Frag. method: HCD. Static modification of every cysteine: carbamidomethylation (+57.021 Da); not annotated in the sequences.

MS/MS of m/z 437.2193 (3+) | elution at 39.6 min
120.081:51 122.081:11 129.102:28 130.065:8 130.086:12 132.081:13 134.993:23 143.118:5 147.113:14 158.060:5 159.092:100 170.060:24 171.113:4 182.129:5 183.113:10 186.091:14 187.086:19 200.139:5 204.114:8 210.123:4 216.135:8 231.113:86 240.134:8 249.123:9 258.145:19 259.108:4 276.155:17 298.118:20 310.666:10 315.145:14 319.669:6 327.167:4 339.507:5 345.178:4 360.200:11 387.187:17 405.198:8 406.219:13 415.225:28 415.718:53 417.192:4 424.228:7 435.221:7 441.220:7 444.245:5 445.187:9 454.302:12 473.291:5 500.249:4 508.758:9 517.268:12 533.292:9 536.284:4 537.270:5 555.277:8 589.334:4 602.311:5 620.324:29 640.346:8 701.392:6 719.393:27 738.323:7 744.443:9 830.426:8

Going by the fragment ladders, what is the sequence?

From precursor m/z 437.2193 and charge 3+, the neutral mass comes to 1308.636 Da.

y series, C-terminal residue first, counted from water plus a proton (19.018):
y1 147.113: +128.095 = K
y2 276.155: +129.042 = E
y3 405.198: +129.043 = E
y4 533.292: +128.094 = K
y5 620.324: +87.032 = S
y6 719.393: +99.069 = V
Mass difference, last y ion to MH+: 590.25 = a stretch that the mass alone does not identify

These steps get as far as [590.25 Da]VSKEEK, leaving the gaps open.

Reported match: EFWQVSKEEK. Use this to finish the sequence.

EFWQ accounts for the 590.25 gap (calc. 590.249).
The whole peptide comes to 1308.635 Da, against 1308.636 measured.

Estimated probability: 99%
Fragment annotation: immonium F at 120.081 | y1-18 at 129.102 | y1-17 at 130.086 | y1 at 147.113 | immonium W at 159.092 | int SK at 216.135 | a2 at 249.123 | y2-18 at 258.145 | b2-18 at 259.108 | y2 at 276.155 | y5(2+) at 310.666 | int WQ at 315.145 | int SKE-18 at 327.167 | int SKE at 345.178 | y6(2+) at 360.200 | y3-18 at 387.187 | y3 at 405.198 | y7-18(2+) at 415.225 | y7-17(2+) at 415.718 | y7(2+) at 424.228 | int VSKE at 444.245 | b3-18 at 445.187 | y8-17(2+) at 508.758 | y8(2+) at 517.268 | y4 at 533.292 | y5-18 at 602.311 | y5 at 620.324 | y6 at 719.393 | y7-17 at 830.426